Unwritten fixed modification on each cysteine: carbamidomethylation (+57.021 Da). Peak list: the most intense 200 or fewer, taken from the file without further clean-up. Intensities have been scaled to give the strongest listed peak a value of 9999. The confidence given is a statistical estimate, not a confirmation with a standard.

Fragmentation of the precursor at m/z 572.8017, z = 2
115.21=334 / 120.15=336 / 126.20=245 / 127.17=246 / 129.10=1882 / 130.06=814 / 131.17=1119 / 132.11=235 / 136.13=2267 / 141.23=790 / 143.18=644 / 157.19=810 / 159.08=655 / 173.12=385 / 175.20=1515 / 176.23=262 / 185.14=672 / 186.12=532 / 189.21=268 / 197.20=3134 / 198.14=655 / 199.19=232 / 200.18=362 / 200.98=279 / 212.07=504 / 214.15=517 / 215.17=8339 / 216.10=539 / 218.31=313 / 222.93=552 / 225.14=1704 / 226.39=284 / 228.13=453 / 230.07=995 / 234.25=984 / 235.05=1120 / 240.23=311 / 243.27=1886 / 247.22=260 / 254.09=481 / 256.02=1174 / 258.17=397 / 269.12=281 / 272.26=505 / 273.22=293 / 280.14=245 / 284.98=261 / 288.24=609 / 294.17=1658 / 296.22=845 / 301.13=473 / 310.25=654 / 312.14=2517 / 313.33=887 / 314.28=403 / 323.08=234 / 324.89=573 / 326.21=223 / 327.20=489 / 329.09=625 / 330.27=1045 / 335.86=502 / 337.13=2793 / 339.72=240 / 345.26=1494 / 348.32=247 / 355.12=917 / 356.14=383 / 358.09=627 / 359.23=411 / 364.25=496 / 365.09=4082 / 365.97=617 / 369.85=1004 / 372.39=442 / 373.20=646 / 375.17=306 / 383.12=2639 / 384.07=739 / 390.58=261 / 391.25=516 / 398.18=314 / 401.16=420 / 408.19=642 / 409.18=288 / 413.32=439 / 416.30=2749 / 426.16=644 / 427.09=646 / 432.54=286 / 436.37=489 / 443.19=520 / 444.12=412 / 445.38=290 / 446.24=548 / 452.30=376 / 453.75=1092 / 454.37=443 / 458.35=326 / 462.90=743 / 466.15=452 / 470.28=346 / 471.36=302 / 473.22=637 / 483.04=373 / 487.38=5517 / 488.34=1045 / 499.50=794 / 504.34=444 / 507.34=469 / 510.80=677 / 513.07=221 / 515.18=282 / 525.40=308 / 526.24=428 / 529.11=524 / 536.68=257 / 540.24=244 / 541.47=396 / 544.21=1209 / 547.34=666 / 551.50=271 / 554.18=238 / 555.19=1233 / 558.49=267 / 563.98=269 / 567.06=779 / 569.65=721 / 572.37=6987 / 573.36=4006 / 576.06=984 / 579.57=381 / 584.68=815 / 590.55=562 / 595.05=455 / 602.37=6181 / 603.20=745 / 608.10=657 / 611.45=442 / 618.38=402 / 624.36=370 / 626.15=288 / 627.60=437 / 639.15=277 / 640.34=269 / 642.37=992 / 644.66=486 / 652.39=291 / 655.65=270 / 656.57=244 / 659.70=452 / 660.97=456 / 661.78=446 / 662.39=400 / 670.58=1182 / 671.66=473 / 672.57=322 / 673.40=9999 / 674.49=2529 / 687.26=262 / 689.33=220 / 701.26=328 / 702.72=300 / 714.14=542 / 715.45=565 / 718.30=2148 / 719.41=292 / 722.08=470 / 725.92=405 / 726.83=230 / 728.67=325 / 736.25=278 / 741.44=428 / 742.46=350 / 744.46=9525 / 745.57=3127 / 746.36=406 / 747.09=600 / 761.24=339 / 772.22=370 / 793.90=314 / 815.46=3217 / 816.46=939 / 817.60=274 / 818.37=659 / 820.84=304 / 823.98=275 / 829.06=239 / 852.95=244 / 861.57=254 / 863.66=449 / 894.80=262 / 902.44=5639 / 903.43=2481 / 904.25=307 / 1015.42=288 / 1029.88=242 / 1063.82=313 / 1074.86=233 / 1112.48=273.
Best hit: ELSAAADAAGLR (very strong)
Mods: none | Formula: C47H81N15O18 | Bond coverage: 10 of 11 | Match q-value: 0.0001 | Measured neutral mass: 1143.589 Da
Fragment ions:
y_1 +R	175.20
y_2 +L	288.24
y_3 +G	345.26
y_4 +A	416.30
y_5 +A	487.38
y_6 +D	602.37
y_7 +A	673.40
y_8 +A	744.46
y_9 +A	815.46
y_10 +S	902.44
b_2 +EL	243.27
b_3 +S	330.27
y_1-H2O	157.19
b_2-H2O	225.14
b_3-H2O	312.14
a_2	215.17
y_5 iso1	488.34
y_6 iso1	603.20
y_7 iso1	674.49
y_8 iso1	745.57
y_9 iso1	816.46
y_10 iso1	903.43

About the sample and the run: Organism(s): Methylorubrum extorquens PA1. Cleaved with trypsin. Run on Orbitrap Fusion, fragmented with HCD. Expect fragment mass errors of up to 0.5 m/z.